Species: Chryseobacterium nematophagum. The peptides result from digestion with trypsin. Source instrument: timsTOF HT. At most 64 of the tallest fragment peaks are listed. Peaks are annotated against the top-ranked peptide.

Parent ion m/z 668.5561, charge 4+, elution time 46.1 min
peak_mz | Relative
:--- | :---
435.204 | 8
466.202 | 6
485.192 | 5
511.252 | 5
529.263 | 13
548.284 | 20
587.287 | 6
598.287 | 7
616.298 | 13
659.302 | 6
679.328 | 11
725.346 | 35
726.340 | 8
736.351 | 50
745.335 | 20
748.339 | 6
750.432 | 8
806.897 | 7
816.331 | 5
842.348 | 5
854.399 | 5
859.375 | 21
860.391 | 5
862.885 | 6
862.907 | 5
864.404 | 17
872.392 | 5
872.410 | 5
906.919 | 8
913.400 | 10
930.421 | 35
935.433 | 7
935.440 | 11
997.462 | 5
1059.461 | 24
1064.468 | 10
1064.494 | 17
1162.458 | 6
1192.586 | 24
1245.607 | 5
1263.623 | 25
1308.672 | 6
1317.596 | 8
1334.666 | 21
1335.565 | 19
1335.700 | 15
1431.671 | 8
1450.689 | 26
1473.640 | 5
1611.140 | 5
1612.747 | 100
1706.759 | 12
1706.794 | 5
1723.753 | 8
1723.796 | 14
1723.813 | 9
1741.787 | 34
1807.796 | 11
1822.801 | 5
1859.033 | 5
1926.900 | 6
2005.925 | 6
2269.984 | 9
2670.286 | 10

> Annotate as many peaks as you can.
435.204 is y3 +EMR; 548.284 is y4 +L; 679.328 is y5 +M; 736.351 is y6 +G; 864.404 is y7 +Q; 935.440 is y8 +A; 1064.494 is y9 +E; 1192.586 is y10 +K; 1263.623 is y11 +A; 1334.666 is y12 +A; 725.346 is y13(2+) +D; 1612.747 is y14 +Y; 1741.787 is y15 +E; 906.919 is y16(2+) +A; 1926.900 is y17 +N; 529.263 is b5; 616.298 is b6 +S; 745.335 is b7 +E; 859.375 is b8 +N; 930.421 is b9 +A; 1059.461 is b10 +E; 1807.796 is b17; 1245.607 is y11-H2O; 1431.671 is y13-H2O; 1723.796 is y15-H2O; 862.885 is y15-NH3(2+); 511.252 is b5-H2O; 598.287 is b6-H2O; 842.348 is b8-NH3; 913.400 is b9-NH3

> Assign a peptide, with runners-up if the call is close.
* DKGDLSENAEYDAAKEAQGMLEMR | secure

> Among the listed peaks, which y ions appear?
y3, y4, y5, y6, y7, y8, y9, y10, y11, y12, y13, y14, y15, y16 and y17.